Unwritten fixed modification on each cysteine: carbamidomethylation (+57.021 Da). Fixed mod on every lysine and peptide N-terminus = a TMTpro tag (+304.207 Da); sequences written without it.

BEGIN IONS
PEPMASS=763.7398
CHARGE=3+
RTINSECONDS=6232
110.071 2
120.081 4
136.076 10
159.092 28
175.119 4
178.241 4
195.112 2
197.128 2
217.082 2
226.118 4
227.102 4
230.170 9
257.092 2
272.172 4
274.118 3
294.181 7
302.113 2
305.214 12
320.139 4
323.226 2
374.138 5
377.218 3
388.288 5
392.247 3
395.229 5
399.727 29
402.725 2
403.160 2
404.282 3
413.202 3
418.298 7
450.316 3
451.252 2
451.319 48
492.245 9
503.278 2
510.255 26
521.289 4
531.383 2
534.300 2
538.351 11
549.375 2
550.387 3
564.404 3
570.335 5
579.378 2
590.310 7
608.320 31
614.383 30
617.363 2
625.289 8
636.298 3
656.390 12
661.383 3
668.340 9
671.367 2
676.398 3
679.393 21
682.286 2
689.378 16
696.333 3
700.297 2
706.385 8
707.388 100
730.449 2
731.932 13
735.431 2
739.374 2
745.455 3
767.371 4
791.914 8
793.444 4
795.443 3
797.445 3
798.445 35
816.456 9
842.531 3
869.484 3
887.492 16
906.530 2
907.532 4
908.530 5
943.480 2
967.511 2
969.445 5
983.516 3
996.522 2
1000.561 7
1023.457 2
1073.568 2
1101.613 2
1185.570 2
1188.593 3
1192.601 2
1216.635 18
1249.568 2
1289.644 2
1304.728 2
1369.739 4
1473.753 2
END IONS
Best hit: SESVPPVTDWAW(+15.99)YK (90%)
PTMs: oxidation on W12 | Precursor error: +0.1 ppm | Bond coverage: 11 of 13 | Measured neutral mass: 2288.198 Da
Assigned peaks:
- Imm-Y, 136.076
- Imm-W, 159.092
- internal PP, 195.112
- internal VP, 197.128
- internal ES, 217.082
- internal AW(+15.99), 274.118
- internal VPP, 294.181
- internal DW, 302.113
- cleaved tag, 305.214
- b1, 392.247
- internal PPVT, 395.229
- internal TDW, 403.160
- internal ESVP, 413.202
- y1, 451.319
- b2-H2O, 503.278
- internal PPVTD, 510.255
- b2, 521.289
- b3-H2O, 590.310
- b3, 608.320
- y2, 614.383
- a4, 679.393
- b4-H2O, 689.378
- internal PPVTDW, 696.333
- b4, 707.388
- y10++, 791.914
- y3-H2O, 798.445
- y3, 816.456
- y4-H2O, 869.484
- y4, 887.492
- b7, 1000.561
- y5, 1073.568
- b8, 1101.613
- y6, 1188.593
- b9, 1216.635
- y7, 1289.644
- b11, 1473.753

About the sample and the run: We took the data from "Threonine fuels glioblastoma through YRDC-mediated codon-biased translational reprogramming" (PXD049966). organism=Homo sapiens. Conditions of this sample: strain: GSC456; material: glioblastoma stem cells; health: glioblastoma; fraction: 04. Digestion protease: trypsin. Which instrument and fragmentation? Orbitrap Fusion Lumos and HCD.